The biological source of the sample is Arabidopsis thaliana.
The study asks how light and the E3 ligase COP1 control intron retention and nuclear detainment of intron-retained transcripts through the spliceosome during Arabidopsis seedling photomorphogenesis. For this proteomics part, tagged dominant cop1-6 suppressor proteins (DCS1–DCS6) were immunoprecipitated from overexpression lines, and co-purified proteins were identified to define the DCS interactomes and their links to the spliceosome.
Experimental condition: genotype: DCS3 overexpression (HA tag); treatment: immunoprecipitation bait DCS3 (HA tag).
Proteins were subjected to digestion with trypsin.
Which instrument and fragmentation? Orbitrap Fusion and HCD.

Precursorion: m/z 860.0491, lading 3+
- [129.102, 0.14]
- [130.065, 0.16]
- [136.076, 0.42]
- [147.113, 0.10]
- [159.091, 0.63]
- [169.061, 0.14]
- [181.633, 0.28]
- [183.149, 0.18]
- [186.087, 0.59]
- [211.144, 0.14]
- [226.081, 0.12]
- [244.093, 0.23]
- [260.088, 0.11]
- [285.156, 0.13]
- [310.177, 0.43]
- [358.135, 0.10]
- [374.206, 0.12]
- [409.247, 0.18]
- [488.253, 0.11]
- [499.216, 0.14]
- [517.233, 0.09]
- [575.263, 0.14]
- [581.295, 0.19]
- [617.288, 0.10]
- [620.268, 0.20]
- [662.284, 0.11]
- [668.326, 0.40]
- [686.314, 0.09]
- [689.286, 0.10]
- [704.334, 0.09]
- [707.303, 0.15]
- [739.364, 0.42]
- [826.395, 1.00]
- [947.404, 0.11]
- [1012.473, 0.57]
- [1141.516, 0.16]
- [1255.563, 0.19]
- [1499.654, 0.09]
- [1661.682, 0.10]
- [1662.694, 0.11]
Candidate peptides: {"ANVDGYSPIYNENEWSASGDVYK": 0.99}
Formula: C114H160N28O41; Explained intensity: 82%; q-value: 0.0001; Species: Arabidopsis thaliana; Neutral mass: 2577.125 Da; Stretches of unproven order: A1-N2, D4-Y6, P8-E12, G19-D20
Marked peaks:
- [129.102, 0.14] y1-H2O
- [130.065, 0.16] n/a
- [136.076, 0.42] Imm-Y
- [147.113, 0.10] y1
- [159.091, 0.63] Imm-W
- [169.061, 0.14] b2-NH3
- [181.633, 0.28] n/a
- [183.149, 0.18] PI-CO internal
- [186.087, 0.59] b2
- [211.144, 0.14] PI internal
- [226.081, 0.12] NE-H2O internal
- [244.093, 0.23] NE internal
- [260.088, 0.11] SGD internal
- [285.156, 0.13] b3
- [310.177, 0.43] y2
- [358.135, 0.10] NEN internal
- [374.206, 0.12] PIY internal
- [409.247, 0.18] y3
- [488.253, 0.11] PIYN internal
- [499.216, 0.14] n/a
- [517.233, 0.09] n/a
- [575.263, 0.14] n/a
- [581.295, 0.19] y5
- [617.288, 0.10] n/a
- [620.268, 0.20] b6
- [662.284, 0.11] n/a
- [668.326, 0.40] y6
- [686.314, 0.09] n/a
- [689.286, 0.10] b7-H2O
- [704.334, 0.09] n/a
- [707.303, 0.15] b7
- [739.364, 0.42] y7
- [826.395, 1.00] y8
- [947.404, 0.11] n/a
- [1012.473, 0.57] y9
- [1141.516, 0.16] y10
- [1255.563, 0.19] y11
- [1499.654, 0.09] n/a
- [1661.682, 0.10] n/a
- [1662.694, 0.11] n/a